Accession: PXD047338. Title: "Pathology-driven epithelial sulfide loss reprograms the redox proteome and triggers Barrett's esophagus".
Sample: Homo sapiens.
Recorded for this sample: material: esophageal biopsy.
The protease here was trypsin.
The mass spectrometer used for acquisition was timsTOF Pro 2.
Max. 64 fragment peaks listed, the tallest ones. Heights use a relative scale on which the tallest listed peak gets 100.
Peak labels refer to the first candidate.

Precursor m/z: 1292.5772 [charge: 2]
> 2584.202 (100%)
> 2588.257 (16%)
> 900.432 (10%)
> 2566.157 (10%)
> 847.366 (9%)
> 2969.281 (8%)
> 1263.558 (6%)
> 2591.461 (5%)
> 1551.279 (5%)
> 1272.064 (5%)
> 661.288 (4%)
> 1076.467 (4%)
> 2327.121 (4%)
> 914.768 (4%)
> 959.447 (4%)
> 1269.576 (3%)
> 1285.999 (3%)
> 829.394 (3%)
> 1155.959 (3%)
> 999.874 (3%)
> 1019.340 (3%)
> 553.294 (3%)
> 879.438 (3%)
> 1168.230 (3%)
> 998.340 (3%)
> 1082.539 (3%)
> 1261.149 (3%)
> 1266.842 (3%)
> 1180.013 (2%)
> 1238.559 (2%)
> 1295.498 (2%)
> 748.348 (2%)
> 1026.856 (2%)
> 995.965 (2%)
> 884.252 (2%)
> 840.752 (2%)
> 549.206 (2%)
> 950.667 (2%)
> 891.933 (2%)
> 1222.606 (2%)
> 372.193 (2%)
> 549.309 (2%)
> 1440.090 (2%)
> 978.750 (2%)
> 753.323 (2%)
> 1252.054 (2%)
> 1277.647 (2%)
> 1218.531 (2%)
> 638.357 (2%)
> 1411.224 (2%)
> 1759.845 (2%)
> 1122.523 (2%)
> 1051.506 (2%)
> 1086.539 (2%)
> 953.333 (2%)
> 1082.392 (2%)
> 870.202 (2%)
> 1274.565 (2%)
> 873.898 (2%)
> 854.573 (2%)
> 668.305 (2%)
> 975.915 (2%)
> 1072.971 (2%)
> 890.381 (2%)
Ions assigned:
661.288: y6
847.366: y7
1238.559: y10
829.394: b8
900.432: b9
553.294: b6-H2O
1082.539: b11-H2O
2584.202: parent
Candidate: SIVVDGEEASLM[Oxidation]VYDIWEQDGGR
Conf.: 60%